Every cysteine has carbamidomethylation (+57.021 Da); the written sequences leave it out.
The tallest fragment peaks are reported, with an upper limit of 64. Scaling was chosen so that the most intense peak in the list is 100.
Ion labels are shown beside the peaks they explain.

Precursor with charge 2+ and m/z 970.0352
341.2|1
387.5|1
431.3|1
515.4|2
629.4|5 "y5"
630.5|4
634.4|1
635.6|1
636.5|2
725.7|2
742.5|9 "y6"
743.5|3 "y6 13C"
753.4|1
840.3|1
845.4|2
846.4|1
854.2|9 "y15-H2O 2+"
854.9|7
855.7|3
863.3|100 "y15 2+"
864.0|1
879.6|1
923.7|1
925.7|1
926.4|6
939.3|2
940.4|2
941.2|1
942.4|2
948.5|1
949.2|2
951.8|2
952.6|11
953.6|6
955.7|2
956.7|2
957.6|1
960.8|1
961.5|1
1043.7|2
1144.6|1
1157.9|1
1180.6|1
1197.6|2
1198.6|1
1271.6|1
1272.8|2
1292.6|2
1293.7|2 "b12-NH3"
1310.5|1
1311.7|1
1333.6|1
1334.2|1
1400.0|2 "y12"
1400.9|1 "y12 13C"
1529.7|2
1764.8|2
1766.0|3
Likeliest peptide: TIPVEQNNSTIINQLVR
Confidence: confident, 99%
Modified residues: none | Formula: C83H143N25O28 | Calculated monoisotopic mass: 1938.0534 Da | Error: +1.2 ppm | Explained intensity: 57% | Bonds covered: 4 of 16 | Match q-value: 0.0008 | Source protein: Serine/threonine-protein kinase STE7 (STE7, P06784) | Protein positions: 221-237 | Observed mass: 1938.056 Da

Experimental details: Sample origin: Saccharomyces cerevisiae. Experimental condition: material: daughter cells; treatment: alpha-factor synchronization; time: one cell cycle after G1 release; fraction: fraction 10. The protease here was trypsin. Data acquired on LTQ Orbitrap. Fragment tolerance: 0.5 m/z.